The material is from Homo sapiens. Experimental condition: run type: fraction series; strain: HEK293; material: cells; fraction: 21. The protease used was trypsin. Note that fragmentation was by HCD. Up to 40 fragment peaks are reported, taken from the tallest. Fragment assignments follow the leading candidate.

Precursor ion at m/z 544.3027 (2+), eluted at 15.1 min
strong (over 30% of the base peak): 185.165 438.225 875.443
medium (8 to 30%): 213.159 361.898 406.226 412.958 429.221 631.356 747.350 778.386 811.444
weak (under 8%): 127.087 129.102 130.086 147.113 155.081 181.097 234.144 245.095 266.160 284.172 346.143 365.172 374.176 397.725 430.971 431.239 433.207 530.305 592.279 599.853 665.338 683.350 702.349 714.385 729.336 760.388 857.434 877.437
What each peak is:
  147.113 y1 +K
  284.172 y2 +H
  431.239 y3 +F
  530.305 y4 +V
  631.356 y5 +T
  778.386 y6 +M(+15.99)
  875.443 y7 +P
  438.225 y7++
  213.159 b2 +LV
  129.102 y1-H2O
  130.086 y1-NH3
  266.160 y2-H2O
  811.444 y7-CH4SO
  857.434 y7-H2O
  406.226 y7-CH4SO++
  429.221 y7-H2O++
  185.165 a2
  245.095 PM(+15.99) internal
  346.143 PM(+15.99)T internal
  592.279 PM(+15.99)TVF internal
  729.336 PM(+15.99)TVFH internal
Interpretation: LVPM(+15.99)TVFHK
ID confidence: 0.99
Also possible: nothing close
Cleavages seen: 7 of 8
From protein: Prolyl endopeptidase-like (PREPL, Q4J6C6)
Residues whose order the peaks leave open: L1-V2